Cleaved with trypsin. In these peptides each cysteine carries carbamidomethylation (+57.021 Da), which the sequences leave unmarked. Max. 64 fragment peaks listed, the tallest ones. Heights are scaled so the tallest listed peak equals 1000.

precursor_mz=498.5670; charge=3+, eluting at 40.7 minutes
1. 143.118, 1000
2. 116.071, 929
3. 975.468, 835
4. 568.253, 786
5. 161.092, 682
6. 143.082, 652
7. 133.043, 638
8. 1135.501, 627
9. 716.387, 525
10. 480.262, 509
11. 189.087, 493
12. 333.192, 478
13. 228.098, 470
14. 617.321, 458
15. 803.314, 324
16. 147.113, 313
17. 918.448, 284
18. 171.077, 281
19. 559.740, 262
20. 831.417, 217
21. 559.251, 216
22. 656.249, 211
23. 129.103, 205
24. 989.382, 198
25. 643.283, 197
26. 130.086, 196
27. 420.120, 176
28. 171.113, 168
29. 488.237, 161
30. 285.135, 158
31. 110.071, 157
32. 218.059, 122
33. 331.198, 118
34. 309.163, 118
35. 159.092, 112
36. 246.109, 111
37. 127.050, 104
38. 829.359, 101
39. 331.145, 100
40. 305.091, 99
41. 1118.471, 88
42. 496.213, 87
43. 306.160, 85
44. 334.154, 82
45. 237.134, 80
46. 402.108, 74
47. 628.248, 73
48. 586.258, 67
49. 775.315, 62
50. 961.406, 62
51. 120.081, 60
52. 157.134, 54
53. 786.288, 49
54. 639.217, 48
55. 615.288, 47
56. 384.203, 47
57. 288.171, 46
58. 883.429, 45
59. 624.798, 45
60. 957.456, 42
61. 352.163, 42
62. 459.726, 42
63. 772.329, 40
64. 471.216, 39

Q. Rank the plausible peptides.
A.
1. STGICGSDVHFWK (0.99)

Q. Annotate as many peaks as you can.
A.
internal-GI-CO 143.118
y8 975.468
y9 2+ 568.253
a2 161.092
immonium C(cam) 133.043
y9 1135.501
y5 716.387
y3 480.262
b2 189.087
y2 333.192
b3-H2O 228.098
y4 617.321
y1 147.113
y7 918.448
b2-H2O 171.077
y9-NH3 2+ 559.740
y6 831.417
y9-H2O 2+ 559.251
y1-H2O 129.103
y1-NH3 130.086
internal-CGSD 420.120
internal-GI 171.113
y8 2+ 488.237
internal-HF 285.135
immonium H 110.071
internal-CG 218.059
y4 2+ 309.163
immonium W 159.092
b3 246.109
internal-GIC 331.145
internal-CGS 305.091
y9-NH3 1118.471
internal-FW-CO 306.160
internal-FW 334.154
internal-VH 237.134
immonium F 120.081
internal-VHF 384.203
y10 2+ 624.798
y8-H2O 957.456
internal-DVH 352.163
y7 2+ 459.726
internal-HFW 471.216

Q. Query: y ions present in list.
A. y1, y2, y3, y4, y5, y6, y7, y8, y9 and y10.

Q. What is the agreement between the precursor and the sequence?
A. Calculated m/z: 498.5662; error: +1.5 ppm.